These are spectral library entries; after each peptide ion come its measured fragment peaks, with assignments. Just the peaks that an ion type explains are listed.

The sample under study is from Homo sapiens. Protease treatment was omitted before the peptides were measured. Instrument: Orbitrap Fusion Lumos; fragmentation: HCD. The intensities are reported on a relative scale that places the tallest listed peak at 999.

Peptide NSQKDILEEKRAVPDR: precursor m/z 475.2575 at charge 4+
174.087 57 a2
175.119 170 y1
387.198 123 y3
404.893 76 y10(3+)
405.227 81 y10(3+) 13C
421.253 179 y7(2+)
470.752 56 precursor-H2O(4+)
471.002 147 precursor-NH3(4+)
471.250 127 precursor-NH3(4+) 13C
485.774 232 y8(2+)
523.630 93 y13(3+)
523.964 103 y13(3+) 13C
541.292 100 y9-H2O(2+)
550.296 999 y9(2+)
556.234 88 b5-NH3
573.262 240 b5
595.326 321 y15(3+)
606.838 566 y10(2+)
663.381 99 y11(2+)
686.345 220 b6
720.893 235 y12(2+)
784.941 128 y13(2+)
Confidence in the match: secure, 99%